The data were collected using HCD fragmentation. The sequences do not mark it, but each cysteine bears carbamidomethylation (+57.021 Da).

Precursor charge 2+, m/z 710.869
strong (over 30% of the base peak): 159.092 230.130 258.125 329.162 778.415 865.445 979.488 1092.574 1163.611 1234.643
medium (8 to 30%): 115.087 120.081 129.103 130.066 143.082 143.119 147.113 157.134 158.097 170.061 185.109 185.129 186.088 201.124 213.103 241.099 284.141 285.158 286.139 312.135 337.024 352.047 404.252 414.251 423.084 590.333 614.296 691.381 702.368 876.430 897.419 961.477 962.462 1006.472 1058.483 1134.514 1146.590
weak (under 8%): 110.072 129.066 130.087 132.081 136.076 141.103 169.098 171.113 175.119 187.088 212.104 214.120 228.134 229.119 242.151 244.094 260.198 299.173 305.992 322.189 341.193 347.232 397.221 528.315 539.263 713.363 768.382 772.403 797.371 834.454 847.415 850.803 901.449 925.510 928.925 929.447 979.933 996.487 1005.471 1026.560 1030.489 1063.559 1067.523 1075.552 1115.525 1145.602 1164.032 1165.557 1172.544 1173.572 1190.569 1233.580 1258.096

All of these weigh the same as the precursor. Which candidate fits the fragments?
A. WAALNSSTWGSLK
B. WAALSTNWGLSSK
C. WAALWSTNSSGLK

Best fit: A

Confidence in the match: confident, 99%
Peak assignments:
AA-CO internal: 115.087
y1-H2O+: 129.103
y1-NH3+: 130.087
AA internal: 143.082
y1+: 147.113
AL-CO internal: 157.134
immonium W: 159.092
AL internal: 185.129
SL internal: 201.124
LN internal: 228.134
a2+: 230.130
b2+: 258.125
y2+: 260.198
ALN internal: 299.173
b3+: 329.162
y3+: 347.232
y4+: 404.252
b5-NH3+: 539.263
y5+: 590.333
y6+: 691.381
y7+: 778.415
y8+: 865.445
y9-H2O+: 961.477
y9-NH3+: 962.462
y9+: 979.488
y10-NH3+: 1075.552
y10+: 1092.574
y11-H2O+: 1145.602
y11-NH3+: 1146.590
y11+: 1163.611
y12+: 1234.643